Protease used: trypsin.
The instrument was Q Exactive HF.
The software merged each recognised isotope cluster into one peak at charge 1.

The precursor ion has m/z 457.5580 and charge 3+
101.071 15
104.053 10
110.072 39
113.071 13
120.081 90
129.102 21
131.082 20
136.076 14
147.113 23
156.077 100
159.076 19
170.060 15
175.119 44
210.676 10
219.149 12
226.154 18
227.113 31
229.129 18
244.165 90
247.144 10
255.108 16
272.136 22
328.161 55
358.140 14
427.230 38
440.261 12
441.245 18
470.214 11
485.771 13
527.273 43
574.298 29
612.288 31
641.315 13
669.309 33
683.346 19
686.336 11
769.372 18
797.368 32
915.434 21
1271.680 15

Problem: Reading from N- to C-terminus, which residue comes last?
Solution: Histidine, H.

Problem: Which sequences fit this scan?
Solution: DRWPGGQFVTAH
Reliability: 0.99

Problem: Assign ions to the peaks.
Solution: {"156.08": "y1+", "227.11": "y2+", "328.16": "y3+", "427.23": "y4+", "574.30": "y5+", "272.14": "b2+", "612.29": "b5+", "669.31": "b6+", "797.37": "b7+", "255.11": "b2-NH3+", "641.32": "a6+", "769.37": "a7+", "219.15": "int FV-CO", "247.14": "int FV", "101.07": "imm(Q)", "110.07": "imm(H)", "120.08": "imm(F)"}

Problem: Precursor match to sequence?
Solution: The m/z calculates to 457.5582, so the error is -0.4 ppm.

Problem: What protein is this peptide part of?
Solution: ABC uptake transporter, substrate-binding protein (NVIE_024150, A0A060HND3), residues 237 to 248.

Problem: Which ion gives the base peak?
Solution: m/z 156.077 represents y1+, namely the last residue (H), charge 1+.

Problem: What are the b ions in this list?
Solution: b2, b5, b6 and b7.